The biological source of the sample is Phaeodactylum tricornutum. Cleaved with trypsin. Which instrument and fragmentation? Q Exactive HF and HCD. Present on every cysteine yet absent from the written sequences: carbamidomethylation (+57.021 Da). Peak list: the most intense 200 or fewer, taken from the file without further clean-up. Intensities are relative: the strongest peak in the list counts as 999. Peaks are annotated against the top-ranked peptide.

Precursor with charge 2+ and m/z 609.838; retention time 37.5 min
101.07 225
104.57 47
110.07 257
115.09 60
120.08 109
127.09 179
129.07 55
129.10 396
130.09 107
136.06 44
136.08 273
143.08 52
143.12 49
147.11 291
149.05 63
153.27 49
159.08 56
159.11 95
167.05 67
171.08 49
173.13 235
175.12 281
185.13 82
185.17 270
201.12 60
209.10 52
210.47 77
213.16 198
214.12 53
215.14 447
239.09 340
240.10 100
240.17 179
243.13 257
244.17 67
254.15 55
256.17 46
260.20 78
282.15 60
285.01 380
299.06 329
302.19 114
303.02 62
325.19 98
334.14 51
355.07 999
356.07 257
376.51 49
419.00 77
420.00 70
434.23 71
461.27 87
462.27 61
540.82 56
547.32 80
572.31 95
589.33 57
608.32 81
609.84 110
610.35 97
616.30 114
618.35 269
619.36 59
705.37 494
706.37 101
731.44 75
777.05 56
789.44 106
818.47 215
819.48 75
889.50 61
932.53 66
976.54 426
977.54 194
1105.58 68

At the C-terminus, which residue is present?
That is arginine (R).

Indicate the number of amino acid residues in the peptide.
It has 12 residues.

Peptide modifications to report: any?
Nope.

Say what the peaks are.
175.12 y1 +R
434.23 y4 +TTG
547.32 y5 +I
618.35 y6 +A
731.44 y7 +L
818.47 y8 +S
889.50 y9 +A
976.54 y10 +S
1105.58 y11 +E
243.13 b2 +LE
215.14 a2
609.84 prec(2+)
619.36 y6 iso1
819.48 y8 iso1
977.54 y10 iso1

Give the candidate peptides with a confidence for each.
LESASLAITTGR, probability 0.99

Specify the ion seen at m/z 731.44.
For m/z 731.44, the assignment is y7: the last 7 residues (LAITTGR), charge 1+.